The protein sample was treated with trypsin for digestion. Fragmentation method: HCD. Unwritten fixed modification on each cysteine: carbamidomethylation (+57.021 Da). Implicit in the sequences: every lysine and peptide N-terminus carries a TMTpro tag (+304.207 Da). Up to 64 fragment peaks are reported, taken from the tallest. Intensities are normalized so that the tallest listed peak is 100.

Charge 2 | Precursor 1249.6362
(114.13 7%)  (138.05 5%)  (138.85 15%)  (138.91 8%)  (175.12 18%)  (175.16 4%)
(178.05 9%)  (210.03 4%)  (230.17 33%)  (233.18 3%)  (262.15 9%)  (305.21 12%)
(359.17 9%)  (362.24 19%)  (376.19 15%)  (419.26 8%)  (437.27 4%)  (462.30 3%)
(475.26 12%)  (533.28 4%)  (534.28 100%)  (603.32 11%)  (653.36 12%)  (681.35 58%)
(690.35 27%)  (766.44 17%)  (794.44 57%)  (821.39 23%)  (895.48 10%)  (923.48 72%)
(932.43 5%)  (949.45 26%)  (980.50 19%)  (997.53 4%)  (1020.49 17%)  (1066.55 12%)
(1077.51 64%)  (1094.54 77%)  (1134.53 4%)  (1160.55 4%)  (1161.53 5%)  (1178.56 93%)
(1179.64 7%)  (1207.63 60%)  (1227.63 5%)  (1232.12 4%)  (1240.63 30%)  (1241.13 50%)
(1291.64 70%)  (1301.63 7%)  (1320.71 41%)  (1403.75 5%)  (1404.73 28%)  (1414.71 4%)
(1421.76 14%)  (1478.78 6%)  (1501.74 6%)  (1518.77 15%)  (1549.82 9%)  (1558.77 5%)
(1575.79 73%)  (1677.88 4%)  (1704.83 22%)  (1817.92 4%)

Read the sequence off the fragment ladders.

The precursor has m/z 1249.6362 and charge 2+, which gives a neutral mass of 2497.258 Da.

Reading from the C-terminal end, the y series starts at water plus a proton (19.018):
y1 175.12: +156.10 = R
y2 262.15: +87.03 = S
y3 376.19: +114.04 = N
y4 475.26: +99.07 = V
y5 603.32: +128.06 = Q
y6 690.35: +87.03 = S
y7 821.39: +131.04 = M
y8 949.45: +128.06 = Q
y9 1020.49: +71.04 = A
y10 1077.51: +57.02 = G
y11 1178.56: +101.05 = T
y12 1291.64: +113.08 = L/I
y13 1404.73: +113.09 = L/I
y14 1518.77: +114.04 = N
y15 1575.79: +57.02 = G
y16 1704.83: +129.04 = E
y17 1817.92: +113.09 = L/I
Last y -> MH+ (whole peptide): 680.35 = residues left unassigned

Series: b; read from: N-terminus; start: a proton (1.007):
b1 362.24: +361.23 = G with the terminal +304.21
b2 419.26: +57.02 = G
b3 534.28: +115.02 = D
b4 681.35: +147.07 = F
b5 794.44: +113.09 = L/I
b6 923.48: +129.04 = E
b7 980.50: +57.02 = G
b8 1094.54: +114.04 = N
b9 1207.63: +113.09 = L/I
b10 1320.71: +113.08 = L/I
b11 1421.76: +101.05 = T
b12 1478.78: +57.02 = G
b13 1549.82: +71.04 = A
b14 1677.88: +128.06 = Q

Matched to GGDFLEGNIITGAQMSQVNSR, 2497.256 Da calc. Telling L from I takes more than these masses.

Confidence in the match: confident, 99%
Assignments: 534.28 b3 | 1178.56 y11 | 1094.54 b8 | 1575.79 y15 | 923.48 b6 | 1291.64 y12 | 1077.51 y10 | 1207.63 b9 | 681.35 b4 | 794.44 b5 | 1241.13 prec-NH3++ | 1320.71 b10 | 1240.63 prec-H2O++ | 1404.73 y13 | 690.35 y6 | 949.45 y8 | 821.39 y7 | 1704.83 y16 | 980.50 b7 | 362.24 b1 | 175.12 y1 | 766.44 a5 | 1020.49 y9 | 1518.77 y14 | 376.19 y3 | 1421.76 b11 | 653.36 a4 | 475.26 y4 | 1066.55 a8 | 305.21 cleaved tag | 603.32 y5 | 895.48 a6 | 359.17 y3-NH3 | 262.15 y2 | 1549.82 b13 | 419.26 b2 | 1501.74 y14-NH3 | 1478.78 b12 | 1161.53 y11-NH3 | 1558.77 y15-NH3 | 932.43 y8-NH3 | 1403.75 b11-H2O | 1160.55 y11-H2O | 1817.92 y17 | 1677.88 b14